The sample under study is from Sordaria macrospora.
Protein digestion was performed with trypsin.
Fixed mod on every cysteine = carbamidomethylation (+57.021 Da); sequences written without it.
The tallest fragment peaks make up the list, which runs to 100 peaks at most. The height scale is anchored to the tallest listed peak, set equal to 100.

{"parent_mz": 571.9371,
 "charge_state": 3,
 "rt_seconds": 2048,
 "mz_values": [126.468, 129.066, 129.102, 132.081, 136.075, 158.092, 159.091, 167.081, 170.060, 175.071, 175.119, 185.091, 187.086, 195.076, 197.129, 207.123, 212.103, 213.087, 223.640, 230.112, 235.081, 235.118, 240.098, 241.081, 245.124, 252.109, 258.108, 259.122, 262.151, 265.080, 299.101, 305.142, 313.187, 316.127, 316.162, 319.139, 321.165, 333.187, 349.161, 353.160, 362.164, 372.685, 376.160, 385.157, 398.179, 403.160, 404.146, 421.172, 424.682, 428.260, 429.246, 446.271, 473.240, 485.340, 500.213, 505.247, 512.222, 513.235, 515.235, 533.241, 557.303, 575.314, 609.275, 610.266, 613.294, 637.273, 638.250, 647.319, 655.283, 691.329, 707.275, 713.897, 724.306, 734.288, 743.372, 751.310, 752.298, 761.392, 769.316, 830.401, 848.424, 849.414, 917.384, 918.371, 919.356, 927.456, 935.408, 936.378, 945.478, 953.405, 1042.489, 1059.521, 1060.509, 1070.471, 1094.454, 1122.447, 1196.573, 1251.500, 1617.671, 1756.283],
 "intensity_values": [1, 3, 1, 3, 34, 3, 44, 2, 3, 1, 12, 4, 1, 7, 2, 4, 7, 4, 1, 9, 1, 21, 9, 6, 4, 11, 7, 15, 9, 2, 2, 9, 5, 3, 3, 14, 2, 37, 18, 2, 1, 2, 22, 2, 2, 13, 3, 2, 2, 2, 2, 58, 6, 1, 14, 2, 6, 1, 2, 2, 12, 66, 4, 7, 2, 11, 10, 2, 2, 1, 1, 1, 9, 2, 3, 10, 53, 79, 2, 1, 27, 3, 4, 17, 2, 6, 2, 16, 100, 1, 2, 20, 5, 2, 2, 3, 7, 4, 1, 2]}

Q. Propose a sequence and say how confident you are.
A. QEYPHNPSWEIASR, confident

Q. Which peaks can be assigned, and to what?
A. 945.478 = y8, 761.392 = y6, 575.314 = y5, 446.271 = y4, 752.298 = b6-NH3, 159.091 = imm(W), 333.187 = y3, 136.075 = imm(Y), 848.424 = y7, 376.160 = b6-H2O++, 235.118 = int PH, 1059.521 = y9, 349.161 = int PHN, 936.378 = b8-NH3, 319.139 = b5-H2O++, 500.213 = b4-H2O, 403.160 = b3-H2O, 175.119 = y1, 557.303 = y5-H2O, 252.109 = int HN, 637.273 = b5-H2O, 638.250 = b5-NH3, 751.310 = b6-H2O, 230.112 = a2, 240.098 = b2-H2O, 262.151 = y2, 1196.573 = y10, 212.103 = int NP, 258.108 = b2, 241.081 = b2-NH3, 473.240 = y8++, 512.222 = int YPHN, 185.091 = int PS, 207.123 = int PH-CO, 245.124 = y2-NH3, 1251.500 = b10-NH3, 316.127 = int WE, 404.146 = b3-NH3, 316.162 = y3-NH3, 158.092 = y1-NH3, 647.319 = y11++, 655.283 = b5, 421.172 = b3, 398.179 = int YPH, 533.241 = int PHNPS, 429.246 = y4-NH3, 167.081 = int PS-H2O, 428.260 = y4-H2O, 1042.489 = y9-NH3, 613.294 = int PSWEI, 372.685 = y6-NH3++, 953.405 = b8, 223.640 = y4++